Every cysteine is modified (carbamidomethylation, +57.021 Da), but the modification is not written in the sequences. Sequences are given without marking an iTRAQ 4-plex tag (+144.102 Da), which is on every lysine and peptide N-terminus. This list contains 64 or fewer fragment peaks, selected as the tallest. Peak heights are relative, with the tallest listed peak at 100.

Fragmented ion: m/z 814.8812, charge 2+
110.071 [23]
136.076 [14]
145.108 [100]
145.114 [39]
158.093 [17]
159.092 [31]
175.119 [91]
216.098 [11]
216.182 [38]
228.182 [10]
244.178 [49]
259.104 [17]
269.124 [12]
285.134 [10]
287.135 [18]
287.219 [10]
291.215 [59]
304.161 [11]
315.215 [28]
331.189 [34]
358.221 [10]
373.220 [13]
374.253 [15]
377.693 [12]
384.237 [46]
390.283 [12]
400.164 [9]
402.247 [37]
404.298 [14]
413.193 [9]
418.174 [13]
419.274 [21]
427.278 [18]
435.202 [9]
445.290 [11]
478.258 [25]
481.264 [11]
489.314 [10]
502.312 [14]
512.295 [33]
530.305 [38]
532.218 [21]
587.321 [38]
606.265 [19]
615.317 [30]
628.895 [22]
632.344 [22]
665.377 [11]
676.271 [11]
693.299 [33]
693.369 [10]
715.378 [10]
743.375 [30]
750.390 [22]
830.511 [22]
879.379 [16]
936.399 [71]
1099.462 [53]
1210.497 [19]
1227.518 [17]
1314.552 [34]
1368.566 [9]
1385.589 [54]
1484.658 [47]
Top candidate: VASQYGWSGNMER (99%)
Mods: only the fixed ones
Chemical formula: C67[13C]3H105N20[15N]O22S
Theoretical neutral mass: 1627.7535 Da
Mass error: -3.5 ppm
Matched intensity: 64%
Protein match: Endoplasmin (Hsp90b1, P08113)
Protein's organism: Mus musculus
Measured neutral mass: 1627.748 Da
Cleavage: one end was not made by the enzyme
Order not shown by the fragments: G9-N10
Peak labels: 175.12 (y1 +R), 304.16 (y2 +E), 435.20 (y3 +M), 606.27 (y5 +GN), 693.30 (y6 +S), 879.38 (y7 +W), 936.40 (y8 +G), 1099.46 (y9 +Y), 1227.52 (y10 +Q), 1314.55 (y11 +S), 1385.59 (y12 +A), 244.18 (b1 +V), 315.22 (b2 +A), 402.25 (b3 +S), 530.31 (b4 +Q), 693.37 (b5 +Y), 750.39 (b6 +G), 158.09 (y1-NH3), 287.14 (y2-NH3), 418.17 (y3-NH3), 532.22 (y4-NH3), 676.27 (y6-NH3), 1210.50 (y10-NH3), 1368.57 (y12-NH3), 384.24 (b3-H2O), 512.30 (b4-H2O), 216.18 (a1), 287.22 (a2), 374.25 (a3), 502.31 (a4), 665.38 (a5), 216.10 (int. SQ), 259.10 (int. SGN), 136.08 (imm(Y)), 159.09 (imm(W)), 145.11 (intact tag)

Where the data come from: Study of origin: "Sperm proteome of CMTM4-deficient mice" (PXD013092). The sample originates from Mus musculus. Cleaved with trypsin. Data were collected on Q Exactive.